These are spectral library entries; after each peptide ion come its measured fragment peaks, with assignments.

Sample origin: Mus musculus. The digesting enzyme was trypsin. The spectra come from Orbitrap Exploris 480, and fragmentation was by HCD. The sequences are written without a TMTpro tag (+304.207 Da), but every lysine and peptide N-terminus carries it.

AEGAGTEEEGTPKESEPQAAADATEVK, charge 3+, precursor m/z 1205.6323
179.171 = 10
226.120 = 11 [internal-PQ]
230.172 = 10
232.179 = 20
233.182 = 51
233.188 = 6
297.158 = 10 [internal-PQA]
305.215 = 25 [whole tag]
348.258 = 8 [a1]
368.195 = 8 [internal-PQAA]
376.253 = 36 [b1]
388.290 = 8
451.323 = 100 [y1]
477.303 = 6 [a2]
505.298 = 48 [b2]
550.393 = 57 [y2]
554.261 = 9 [internal-PQAAAD]
562.320 = 22 [b3]
605.363 = 11 [a4]
633.358 = 42 [b4]
659.411 = 9 [internal-PKE]
661.427 = 5 [y3-H2O]
679.437 = 43 [y3]
690.381 = 20 [b5]
702.892 = 9 [y11^2]
780.485 = 45 [y4]
791.429 = 22 [b6]
847.492 = 6
851.523 = 85 [y5]
855.390 = 7
875.488 = 29 [internal-PKESE]
892.477 = 5 [a7]
920.471 = 31 [b7]
933.498 = 18 [b13^2]
954.459 = 7
966.551 = 41 [y6]
998.021 = 28 [b14^2]
1021.519 = 6 [a8]
1033.557 = 8
1037.588 = 49 [y7]
1041.537 = 16 [b15^2]
1049.515 = 33 [b8]
1092.057 = 15
1097.052 = 15 [b16-H2O^2]
1100.596 = 5
1106.058 = 56 [b16^2]
1108.626 = 43 [y8]
1131.628 = 6 [y16-NH3^2]
1140.132 = 34 [y16^2]
1150.565 = 6 [a9]
1178.560 = 38 [b9]
1179.664 = 28 [y9]
1191.290 = 5
1199.627 = 10 [prec-H2O^3]
1199.961 = 31 [prec-NH3^3]
1218.615 = 12 [b18^2]
1219.673 = 7
1235.580 = 23 [b10]
1242.672 = 6
1243.635 = 7
1244.637 = 13
1254.133 = 15 [b19^2]
1284.188 = 5
1289.647 = 9 [b20^2]
1290.154 = 18 [b20^2 M+1]
1292.600 = 10
1307.722 = 6 [y10]
1308.635 = 15 [a11]
1318.618 = 17 [b11-H2O]
1325.673 = 8
1336.630 = 66 [b11]
1374.681 = 5
1382.685 = 12 [b22^2]
1383.186 = 24 [b22^2 M+1]
1386.766 = 7 [y11-H2O]
1404.777 = 90 [y11]
1418.707 = 7
1428.742 = 9
1492.270 = 5
1525.247 = 6
1533.751 = 7
1534.842 = 5
1556.299 = 5
1583.286 = 8
1620.852 = 15 [y13]
1692.358 = 6
1705.857 = 8
1709.861 = 5
1718.374 = 10
1726.883 = 6
1727.380 = 30
1749.900 = 6 [y14]
1834.897 = 5
2050.968 = 11
2119.118 = 7
2212.113 = 5
Match probability: 99%

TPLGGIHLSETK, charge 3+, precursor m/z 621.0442
120.082 = 5
124.786 = 2
136.077 = 3
166.062 = 6
175.120 = 5
179.171 = 3
219.148 = 2
220.207 = 2
223.157 = 22 [internal-IH-CO]
230.172 = 9
232.179 = 4
233.182 = 8
238.165 = 3
251.152 = 20 [internal-IH]
252.164 = 3
268.167 = 2 [internal-PLG]
290.164 = 3
303.204 = 2
305.217 = 8 [whole tag]
308.174 = 2 [internal-GIH]
308.707 = 2
318.132 = 2 [internal-SET]
320.173 = 3
323.219 = 2
325.189 = 6 [internal-PLGG]
337.217 = 5
341.221 = 2 [internal-LGGI]
362.238 = 4
365.196 = 3 [internal-GGIH]
365.727 = 12
376.929 = 2
378.271 = 4 [a1]
388.254 = 4
388.291 = 3
406.264 = 50 [b1]
410.279 = 5
433.276 = 3
438.274 = 6 [internal-PLGGI]
451.323 = 24 [y1]
467.227 = 4 [internal-HLSE]
467.799 = 2
476.802 = 9
490.800 = 36 [b7^2]
500.794 = 4 [y6-H2O^2]
509.799 = 7 [y6^2]
533.344 = 2
547.342 = 5 [b8^2]
552.372 = 23 [y2]
575.334 = 7 [internal-PLGGIH]
580.314 = 3
582.356 = 2
590.860 = 5 [b9^2]
605.398 = 14
607.311 = 4
615.037 = 2 [prec-H2O^3]
615.383 = 2
616.404 = 10 [b3]
623.366 = 3 [y9^2]
646.375 = 5 [b10-H2O^2]
655.379 = 3 [b10^2]
663.405 = 4 [y3-H2O]
673.426 = 12 [b4]
681.416 = 18 [y3]
686.418 = 3
688.418 = 4
728.434 = 8 [y11^2]
730.447 = 98 [b5]
750.437 = 8 [y4-H2O]
767.445 = 4
768.448 = 77 [y4]
771.509 = 3
814.530 = 3
815.537 = 37 [a6]
821.460 = 2
832.986 = 2
841.987 = 2
842.534 = 4
843.533 = 100 [b6]
850.498 = 4
850.996 = 9
863.528 = 3 [y5-H2O]
880.533 = 3
881.533 = 34 [y5]
907.494 = 4
942.565 = 3
980.593 = 7 [b7]
1018.593 = 9 [y6]
1080.569 = 3
1081.570 = 5
1084.584 = 6
1086.587 = 10
1294.724 = 3
1295.727 = 3
1374.573 = 2
1455.859 = 3 [y11]
1505.234 = 2
1537.854 = 2
1540.845 = 4
1563.734 = 3
1796.418 = 2
Match probability: 99%